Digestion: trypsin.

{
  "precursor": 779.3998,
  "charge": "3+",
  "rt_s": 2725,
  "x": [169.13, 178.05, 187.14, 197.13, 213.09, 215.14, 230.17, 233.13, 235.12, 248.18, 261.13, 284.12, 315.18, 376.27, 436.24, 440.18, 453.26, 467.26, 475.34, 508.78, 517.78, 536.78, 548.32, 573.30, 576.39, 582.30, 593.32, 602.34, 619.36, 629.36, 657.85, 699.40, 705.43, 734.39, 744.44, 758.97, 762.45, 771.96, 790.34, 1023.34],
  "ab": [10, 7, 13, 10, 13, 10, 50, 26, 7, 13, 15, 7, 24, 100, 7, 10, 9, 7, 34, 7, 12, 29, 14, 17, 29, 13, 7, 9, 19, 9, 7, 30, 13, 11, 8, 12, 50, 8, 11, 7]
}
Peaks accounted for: {"y1": 376.27, "y5": 762.45, "whole tag": 230.17, "y2": 475.34, "y3": 576.39, "a2": 233.13, "b2": 261.13, "internal PD": 213.09, "internal TI-CO": 187.14, "y4": 705.43, "b7": 790.34, "b2-CH4SO": 197.13, "internal TI": 215.14, "y5-H2O": 744.44}
Putative peptide: M(+15.99)ISGQEQPDSGTITLGETVK(+229.16)
Confidence: 0.90
Modified residues: oxidation on M1 and a TMT 6/10/11-plex tag on K20 | Elemental formula: C95[13C]4H167N24[15N]O37S | Monoisotopic mass: 2335.1780 Da | Precursor mass error: -0.2 ppm | Cleavages seen: 7 of 19